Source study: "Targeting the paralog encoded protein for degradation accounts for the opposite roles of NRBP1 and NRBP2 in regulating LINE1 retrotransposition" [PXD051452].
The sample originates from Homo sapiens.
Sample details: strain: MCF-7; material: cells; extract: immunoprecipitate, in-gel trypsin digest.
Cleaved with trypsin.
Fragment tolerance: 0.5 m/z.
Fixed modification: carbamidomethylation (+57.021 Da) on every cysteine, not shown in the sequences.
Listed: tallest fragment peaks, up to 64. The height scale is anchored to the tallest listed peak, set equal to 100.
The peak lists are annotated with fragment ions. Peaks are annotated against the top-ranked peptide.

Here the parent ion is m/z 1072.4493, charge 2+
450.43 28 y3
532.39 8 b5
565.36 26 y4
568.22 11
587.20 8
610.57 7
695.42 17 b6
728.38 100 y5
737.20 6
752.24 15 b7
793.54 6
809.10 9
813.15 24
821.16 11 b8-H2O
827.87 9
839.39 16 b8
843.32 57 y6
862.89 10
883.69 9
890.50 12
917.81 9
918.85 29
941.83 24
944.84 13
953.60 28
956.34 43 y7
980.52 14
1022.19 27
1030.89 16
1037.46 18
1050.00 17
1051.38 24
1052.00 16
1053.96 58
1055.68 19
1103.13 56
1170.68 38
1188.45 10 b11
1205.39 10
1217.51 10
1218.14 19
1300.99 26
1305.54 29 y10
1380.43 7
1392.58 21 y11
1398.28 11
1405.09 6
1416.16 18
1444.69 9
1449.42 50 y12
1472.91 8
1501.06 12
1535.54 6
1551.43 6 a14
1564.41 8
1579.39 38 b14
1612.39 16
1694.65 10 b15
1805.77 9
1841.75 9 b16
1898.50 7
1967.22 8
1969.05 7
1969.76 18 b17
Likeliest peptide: (ac)-SAAEMYGSSFDLDYDFQR, probability 85%
Precursor error: -0.0 ppm | Share of listed intensity explained: 42% | Bond coverage: 11 of 17 | Source protein: Isoform C1 of Heterogeneous nuclear ribonucleoproteins C1/C2 (HNRNPC, P07910-2) | Protein positions: 100-117 | Stretches of unproven order: S1-M5, S9-D11